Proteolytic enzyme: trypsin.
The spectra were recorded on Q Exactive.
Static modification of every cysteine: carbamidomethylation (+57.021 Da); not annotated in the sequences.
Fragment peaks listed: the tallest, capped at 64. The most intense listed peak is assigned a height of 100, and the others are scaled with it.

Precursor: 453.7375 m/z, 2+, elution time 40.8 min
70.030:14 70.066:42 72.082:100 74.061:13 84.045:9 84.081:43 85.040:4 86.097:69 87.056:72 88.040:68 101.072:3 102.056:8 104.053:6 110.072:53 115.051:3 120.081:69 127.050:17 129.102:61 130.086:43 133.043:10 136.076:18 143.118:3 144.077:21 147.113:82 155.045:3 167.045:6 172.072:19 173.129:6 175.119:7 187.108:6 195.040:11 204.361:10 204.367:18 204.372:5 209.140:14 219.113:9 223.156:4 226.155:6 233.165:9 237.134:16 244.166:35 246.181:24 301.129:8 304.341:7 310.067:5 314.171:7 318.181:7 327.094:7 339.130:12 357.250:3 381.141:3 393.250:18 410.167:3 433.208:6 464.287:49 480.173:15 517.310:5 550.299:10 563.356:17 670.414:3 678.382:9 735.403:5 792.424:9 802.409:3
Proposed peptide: NGGDVAFVK
Confidence: high, 99%
Alternative assignments: none close
Mods: none | Formula: C40H63N11O13 | Calculated monoisotopic mass: 905.4607 Da | Explained intensity: 59% | Bond coverage: 8 of 8 | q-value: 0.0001 | Measured neutral mass: 905.460 Da | Residues the ladder does not order: none
Assigned peaks: imm V 72.082 | imm K-NH3 84.081 | a1 87.056 | imm D 88.040 | int(GG) 115.051 | imm F 120.081 | y1-H2O 129.102 | y1-NH3 130.086 | a2 144.077 | y1 147.113 | b2-NH3 155.045 | b2 172.072 | int(AF) 219.113 | y2 246.181 | int(VAF) 318.181 | b4-NH3 327.094 | y3 393.250 | int(DVAF) 433.208 | y4 464.287 | y5 563.356 | y6 678.382 | y7 735.403 | y8 792.424